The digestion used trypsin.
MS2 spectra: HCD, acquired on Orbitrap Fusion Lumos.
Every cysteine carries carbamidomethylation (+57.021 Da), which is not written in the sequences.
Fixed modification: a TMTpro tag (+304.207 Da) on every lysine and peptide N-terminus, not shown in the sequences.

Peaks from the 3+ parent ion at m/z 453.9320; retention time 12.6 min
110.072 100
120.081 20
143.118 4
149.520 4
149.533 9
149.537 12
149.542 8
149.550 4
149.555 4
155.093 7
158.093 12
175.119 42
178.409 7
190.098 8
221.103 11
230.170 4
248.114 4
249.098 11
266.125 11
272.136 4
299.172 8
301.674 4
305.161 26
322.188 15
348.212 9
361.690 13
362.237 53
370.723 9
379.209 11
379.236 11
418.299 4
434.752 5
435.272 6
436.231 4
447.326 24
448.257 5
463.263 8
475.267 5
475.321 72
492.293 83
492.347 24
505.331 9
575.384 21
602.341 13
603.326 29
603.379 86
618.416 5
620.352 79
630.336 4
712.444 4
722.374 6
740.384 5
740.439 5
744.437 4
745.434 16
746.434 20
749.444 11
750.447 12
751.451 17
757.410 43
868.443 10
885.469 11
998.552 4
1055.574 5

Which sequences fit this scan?
1. GLQHQGIFR | near certain

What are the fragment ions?
175.119 [y1] | 322.188 [y2] | 435.272 [y3] | 492.293 [y4] | 620.352 [y5] | 757.410 [y6] | 379.209 [y6^2] | 885.469 [y7] | 998.552 [y8] | 362.237 [b1] | 475.321 [b2] | 603.379 [b3] | 740.439 [b4] | 370.723 [b4^2] | 434.752 [b5^2] | 463.263 [b6^2] | 158.093 [y1-NH3] | 305.161 [y2-NH3] | 475.267 [y4-NH3] | 603.326 [y5-NH3] | 740.384 [y6-NH3] | 868.443 [y7-NH3] | 447.326 [a2] | 575.384 [a3] | 712.444 [a4] | 448.257 [precursor-NH3^3] | 266.125 [QH internal] | 299.172 [QGI internal] | 436.231 [HQGI internal] | 110.072 [H immonium] | 120.081 [F immonium]